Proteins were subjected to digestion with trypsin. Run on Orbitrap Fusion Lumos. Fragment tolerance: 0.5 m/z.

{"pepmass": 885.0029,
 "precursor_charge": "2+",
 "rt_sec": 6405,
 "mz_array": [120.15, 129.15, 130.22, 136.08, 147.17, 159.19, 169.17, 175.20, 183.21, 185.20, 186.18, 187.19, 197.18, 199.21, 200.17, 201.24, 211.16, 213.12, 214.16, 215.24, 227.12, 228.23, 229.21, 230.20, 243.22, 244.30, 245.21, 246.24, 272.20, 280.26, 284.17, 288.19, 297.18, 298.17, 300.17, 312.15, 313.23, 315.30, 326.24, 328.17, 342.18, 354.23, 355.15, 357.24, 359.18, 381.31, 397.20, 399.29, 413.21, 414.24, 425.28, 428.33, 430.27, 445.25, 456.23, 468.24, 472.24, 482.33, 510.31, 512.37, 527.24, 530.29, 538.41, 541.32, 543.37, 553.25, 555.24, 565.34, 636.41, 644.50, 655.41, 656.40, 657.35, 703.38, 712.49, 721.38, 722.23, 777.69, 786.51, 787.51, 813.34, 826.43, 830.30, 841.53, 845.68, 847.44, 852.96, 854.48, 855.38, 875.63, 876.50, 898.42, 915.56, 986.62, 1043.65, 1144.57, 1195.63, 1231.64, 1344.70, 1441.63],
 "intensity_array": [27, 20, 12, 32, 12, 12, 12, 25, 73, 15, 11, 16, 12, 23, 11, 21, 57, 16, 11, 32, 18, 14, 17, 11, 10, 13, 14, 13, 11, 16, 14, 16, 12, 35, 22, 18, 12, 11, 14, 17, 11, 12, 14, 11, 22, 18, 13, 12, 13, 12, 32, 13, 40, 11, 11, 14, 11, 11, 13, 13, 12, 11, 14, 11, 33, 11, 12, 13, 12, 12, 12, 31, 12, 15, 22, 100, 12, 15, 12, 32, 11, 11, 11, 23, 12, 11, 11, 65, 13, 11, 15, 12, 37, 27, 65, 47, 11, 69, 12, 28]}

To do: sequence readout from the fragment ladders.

Precursor m/z = 885.0029, charge = 2+, neutral mass = 1767.991 Da.

y ladder, starting at 19.018 for water plus a proton, read from the C-terminus:
y1 175.20: +156.18 = R
y2 288.19: +112.99 = L/I
y3 359.18: +70.99 = A
y4 430.27: +71.09 = A
y5 543.37: +113.10 = L/I
y6 656.40: +113.03 = L/I
y7 787.51: +131.11 = M
y8 915.56: +128.05 = K/Q
y9 986.62: +71.06 = A
y10 1043.65: +57.03 = G
y11 1144.57: +100.92 = T
y12 1231.64: +87.07 = S
y13 1344.70: +113.06 = L/I
From the final y ion to the whole peptide (MH+): 424.30 = an unresolved gap

b series, N-terminal residue first, counted from a proton (1.007):
b2 215.24: +214.23 = a gap that may be D + V, or L/I + T (this step gives no order)
b3 328.17: +112.93 = L/I
b4 425.28: +97.11 = P
b5 538.41: +113.13 = L/I
b 854.48: +316.07 = a gap that may be C(+57.02) + R (this step gives no order)

That gives [214.23 Da]LPLSTGA(K/Q)MLLAALR; these steps do not settle the rest. L is written for L/I.

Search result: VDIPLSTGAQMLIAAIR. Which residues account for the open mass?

VD accounts for the 214.23 gap (calc. 214.095).
Calculated mass 1767.992 Da; observed 1767.991 Da.

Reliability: near certain
Marked peaks:
- y1, 175.20
- a2, 187.19
- b2-H2O, 197.18
- b2, 215.24
- y2, 288.19
- a3, 300.17
- b3, 328.17
- y3, 359.18
- a4, 397.20
- b4, 425.28
- y4, 430.27
- a5, 510.31
- b5, 538.41
- y5, 543.37
- y6, 656.40
- y6 isotope, 657.35
- y14++, 721.38
- y7, 787.51
- b9, 854.48
- b9 isotope, 855.38
- y8, 915.56
- y9, 986.62
- y10, 1043.65
- y11, 1144.57
- y12, 1231.64
- y13, 1344.70